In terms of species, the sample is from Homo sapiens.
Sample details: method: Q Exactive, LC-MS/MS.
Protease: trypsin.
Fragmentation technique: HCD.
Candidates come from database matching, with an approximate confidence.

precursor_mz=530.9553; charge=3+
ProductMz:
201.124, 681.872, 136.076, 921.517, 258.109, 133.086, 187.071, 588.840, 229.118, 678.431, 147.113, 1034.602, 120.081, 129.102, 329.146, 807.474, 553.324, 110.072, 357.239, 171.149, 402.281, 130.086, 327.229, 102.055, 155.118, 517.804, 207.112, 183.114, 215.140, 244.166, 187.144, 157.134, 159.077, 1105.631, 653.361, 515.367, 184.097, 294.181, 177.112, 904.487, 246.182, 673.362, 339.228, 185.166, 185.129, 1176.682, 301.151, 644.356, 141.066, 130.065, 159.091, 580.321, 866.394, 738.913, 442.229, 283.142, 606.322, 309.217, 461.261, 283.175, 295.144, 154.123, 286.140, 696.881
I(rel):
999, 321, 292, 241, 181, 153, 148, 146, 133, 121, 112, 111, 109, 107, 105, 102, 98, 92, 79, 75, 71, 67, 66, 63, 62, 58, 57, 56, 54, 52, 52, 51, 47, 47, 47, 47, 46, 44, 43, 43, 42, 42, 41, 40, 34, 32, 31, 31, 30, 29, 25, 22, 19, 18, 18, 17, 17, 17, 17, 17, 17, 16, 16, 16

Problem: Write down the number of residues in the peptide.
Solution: Residue count: 14.

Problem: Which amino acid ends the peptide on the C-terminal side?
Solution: Lysine, K.

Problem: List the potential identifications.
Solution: {"DLGEAALNEYLRVK": 0.99}

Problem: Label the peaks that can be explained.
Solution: imm E = 102.055, y1-H2O = 129.102, y1-NH3 = 130.086, imm Y = 136.076, y1 = 147.113, internal-AL-CO = 157.134, internal-GE-CO = 159.077, internal-AL = 185.129, internal-GE = 187.071, a2 = 201.124, b2 = 229.118, y2 = 246.182, internal-GEA = 258.109, b3 = 286.140, internal-GEAA = 329.146, y3 = 402.281, y7 2+ = 461.261, y4 = 515.367, y8 2+ = 517.804, y9 2+ = 553.324, y10 2+ = 588.840, y11-H2O 2+ = 644.356, y11 2+ = 653.361, y12-NH3 2+ = 673.362, y5 = 678.431, y12 2+ = 681.872, y6 = 807.474, y7-NH3 = 904.487, y7 = 921.517, y8 = 1034.602, y9 = 1105.631, y10 = 1176.682

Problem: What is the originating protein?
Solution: Cytosolic 10-formyltetrahydrofolate dehydrogenase (ALDH1L1, O75891), residues 883 to 896.